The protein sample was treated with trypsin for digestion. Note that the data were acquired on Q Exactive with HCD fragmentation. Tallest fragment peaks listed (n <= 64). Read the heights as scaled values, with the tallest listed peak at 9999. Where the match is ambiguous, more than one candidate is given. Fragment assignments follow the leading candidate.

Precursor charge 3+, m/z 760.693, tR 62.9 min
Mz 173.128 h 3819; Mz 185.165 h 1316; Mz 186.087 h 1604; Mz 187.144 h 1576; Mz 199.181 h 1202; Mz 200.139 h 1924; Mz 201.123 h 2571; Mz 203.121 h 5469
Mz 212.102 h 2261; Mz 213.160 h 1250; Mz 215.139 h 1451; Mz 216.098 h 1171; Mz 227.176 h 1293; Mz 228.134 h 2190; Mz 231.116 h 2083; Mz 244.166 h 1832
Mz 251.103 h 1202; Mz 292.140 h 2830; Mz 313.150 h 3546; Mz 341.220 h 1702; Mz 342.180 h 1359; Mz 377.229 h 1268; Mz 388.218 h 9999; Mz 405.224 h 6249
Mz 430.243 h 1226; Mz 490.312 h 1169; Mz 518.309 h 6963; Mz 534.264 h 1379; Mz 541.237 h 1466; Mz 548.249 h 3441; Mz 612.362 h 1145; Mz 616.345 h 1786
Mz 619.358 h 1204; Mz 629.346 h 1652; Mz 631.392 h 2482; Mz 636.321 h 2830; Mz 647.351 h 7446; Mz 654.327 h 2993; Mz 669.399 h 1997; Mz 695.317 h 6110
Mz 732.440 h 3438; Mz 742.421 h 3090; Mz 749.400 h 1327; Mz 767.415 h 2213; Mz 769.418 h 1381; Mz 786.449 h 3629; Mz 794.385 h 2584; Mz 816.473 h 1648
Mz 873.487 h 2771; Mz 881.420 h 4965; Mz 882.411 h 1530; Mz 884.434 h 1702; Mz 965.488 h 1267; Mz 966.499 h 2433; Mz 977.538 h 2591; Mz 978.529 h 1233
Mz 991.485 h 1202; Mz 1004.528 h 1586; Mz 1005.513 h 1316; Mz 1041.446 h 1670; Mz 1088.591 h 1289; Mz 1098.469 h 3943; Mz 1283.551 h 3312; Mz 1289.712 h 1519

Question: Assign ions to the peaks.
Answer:
y4: 388.218
y5 +C(cam): 548.249
y6 +F: 695.317
y7 +V: 794.385
y8 +S: 881.420
y9 +C(cam): 1041.446
y10 +G: 1098.469
y12 +GQ: 1283.551
b2 +VM: 231.116
b8: 884.434
a2: 203.121
int PNT: 313.150
int PNTPML: 654.327

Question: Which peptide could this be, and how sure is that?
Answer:
1. VMPNTPMLIGQGC(cam)SVFC(cam)PGSK (firm)